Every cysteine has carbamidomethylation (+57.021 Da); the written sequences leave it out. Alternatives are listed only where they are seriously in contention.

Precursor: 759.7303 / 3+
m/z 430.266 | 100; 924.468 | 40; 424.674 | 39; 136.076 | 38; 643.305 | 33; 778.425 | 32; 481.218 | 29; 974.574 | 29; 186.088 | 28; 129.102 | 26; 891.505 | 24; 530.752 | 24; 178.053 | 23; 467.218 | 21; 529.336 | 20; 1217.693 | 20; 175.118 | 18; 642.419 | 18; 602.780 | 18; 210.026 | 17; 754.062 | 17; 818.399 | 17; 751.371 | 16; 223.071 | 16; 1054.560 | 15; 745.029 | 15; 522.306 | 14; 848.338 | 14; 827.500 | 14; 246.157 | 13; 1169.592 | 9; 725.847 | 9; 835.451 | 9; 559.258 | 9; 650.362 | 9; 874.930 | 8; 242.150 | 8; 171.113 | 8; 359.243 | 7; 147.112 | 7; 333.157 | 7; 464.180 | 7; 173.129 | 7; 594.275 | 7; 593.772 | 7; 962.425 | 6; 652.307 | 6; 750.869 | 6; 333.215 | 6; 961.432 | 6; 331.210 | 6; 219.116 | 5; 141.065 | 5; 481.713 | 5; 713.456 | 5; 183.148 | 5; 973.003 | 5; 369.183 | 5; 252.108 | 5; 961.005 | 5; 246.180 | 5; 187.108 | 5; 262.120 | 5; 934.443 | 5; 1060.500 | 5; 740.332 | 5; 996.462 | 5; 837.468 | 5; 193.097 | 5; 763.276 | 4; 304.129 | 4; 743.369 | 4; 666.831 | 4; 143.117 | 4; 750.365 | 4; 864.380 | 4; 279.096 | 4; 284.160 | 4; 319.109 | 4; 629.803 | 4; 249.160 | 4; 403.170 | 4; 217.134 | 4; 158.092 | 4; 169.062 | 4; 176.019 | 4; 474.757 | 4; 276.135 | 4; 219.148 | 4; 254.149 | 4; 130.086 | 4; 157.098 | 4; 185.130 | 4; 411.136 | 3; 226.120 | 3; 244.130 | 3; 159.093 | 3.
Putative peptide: NHGHSNSGGLVGSVFNAIVPSVK
Assignment confidence: 99%
Runners-up: nothing close
Precursor mass error: +1.3 ppm
Bond coverage: 15 of 22
From protein: Uncharacterized protein DDB_G0290685 (DDB_G0290685, Q54G14)
Location: 193-215
Taxon: Dictyostelium discoideum
Order not shown by the fragments: N1-H2, G3-G9
Peak identities: 147.112 is y1; 246.180 is y2; 333.215 is y3; 430.266 is y4; 529.336 is y5; 642.419 is y6; 713.456 is y7; 827.500 is y8; 974.574 is y9; 1217.693 is y12; 252.108 is b2; 848.338 is b9; 424.674 is b9^2+; 961.432 is b10; 481.218 is b10^2+; 1060.500 is b11; 530.752 is b11^2+; 559.258 is b12^2+; 602.780 is b13^2+; 652.307 is b14^2+; 725.847 is b15^2+; 818.399 is b17^2+; 874.930 is b18^2+; 924.468 is b19^2+; 973.003 is b20^2+; 129.102 is y1-18; 130.086 is y1-17; 650.362 is y13-17^2+; 593.772 is b13-18^2+; 643.305 is b14-18^2+; 754.062 is precursor-17^3+; 143.117 is int. GL-28; 157.098 is int. VG; 158.092 is int. NA-28; 171.113 is int. GL; 185.130 is int. AI; 186.088 is int. NA; 187.108 is int. SV; 226.120 is int. VGS-18; 244.130 is int. VGS; 262.120 is int. FN; 284.160 is int. VPS; 333.157 is int. FNA; 594.275 is b13-18^2+ iso1

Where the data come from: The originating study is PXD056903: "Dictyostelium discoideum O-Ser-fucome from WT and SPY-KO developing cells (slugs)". Organism of origin: Dictyostelium discoideum. O-fucosylated proteins of Dictyostelium discoideum slugs were captured by immunoprecipitation with anti-O-Ser-fucose antibodies. Wild-type AX3 was compared with a spy knockout lacking the O-fucosyltransferase, using three biological replicates with three technical replicates each. Sample conditions: strain: AX3; genotype: wild type; treatment: immunoprecipitation with anti-O-Ser-fucose antibody; extract: anti-FOS immunoprecipitate. Enzyme: trypsin. For these measurements the instrument was Q Exactive Plus and fragmentation was done by HCD.